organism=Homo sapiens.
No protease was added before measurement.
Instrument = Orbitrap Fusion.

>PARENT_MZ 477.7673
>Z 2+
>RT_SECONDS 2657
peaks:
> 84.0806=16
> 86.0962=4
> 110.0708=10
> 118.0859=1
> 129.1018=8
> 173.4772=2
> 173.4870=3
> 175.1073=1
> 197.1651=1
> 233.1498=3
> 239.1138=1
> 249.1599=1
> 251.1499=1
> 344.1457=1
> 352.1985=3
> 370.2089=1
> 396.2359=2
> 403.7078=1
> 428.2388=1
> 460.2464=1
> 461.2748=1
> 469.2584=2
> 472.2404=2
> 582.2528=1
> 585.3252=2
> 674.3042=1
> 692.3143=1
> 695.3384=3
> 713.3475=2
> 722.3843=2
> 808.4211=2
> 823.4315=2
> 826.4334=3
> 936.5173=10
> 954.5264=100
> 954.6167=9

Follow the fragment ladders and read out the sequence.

The precursor has m/z 477.7673 and charge 2+, which gives a neutral mass of 953.520 Da.

y series read C-terminus first; origin at water plus a proton (19.018):
y2 233.1498: +214.1320 = a gap that fits L/I + T (order open)
y3 370.2089: +137.0591 = H
y(n) 713.3475: +343.1386 = an unresolved gap
y(n) 826.4334: +113.0859 = L/I
Last y ion to whole peptide (MH+): 128.09 = K

The b ladder begins at 1.007 (a proton) and is read from the N-terminus:
b(n) 472.2404: +471.2331 = an unresolved gap
b(n) 585.3252: +113.0848 = L/I
b(n) 722.3843: +137.0591 = H
b(n) 823.4315: +101.0472 = T
Taking water and the last b ion from MH+ leaves 113.09 = L/I

Given the precursor mass, the b ion at 472.2404 and the y ion at 713.3475 break bonds that are 230.05 apart: tentatively D + D

Reading, N- to C-terminus: KL[gap 230.05]LHTL (unresolved stretches are given as masses). Any L could be I.

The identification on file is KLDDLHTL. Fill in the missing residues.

- DD: calculated 230.054, observed 230.05
The peptide's calculated mass is 953.518 Da.

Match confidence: 99%
Fragment annotation: y2+ at 233.1498; y3+ at 370.2089; y6+ at 713.3475; y7+ at 826.4334; b4+ at 472.2404; b5+ at 585.3252; b6+ at 722.3843; b7+ at 823.4315; y3-H2O+ at 352.1985; y6-H2O+ at 695.3384; y7-H2O+ at 808.4211; b7-NH3++ at 403.7078; prec-NH3++ at 469.2584; prec+ at 954.5264; int LDD at 344.1457; immonium K-NH3 at 84.0806; immonium L/I at 86.0962; immonium H at 110.0708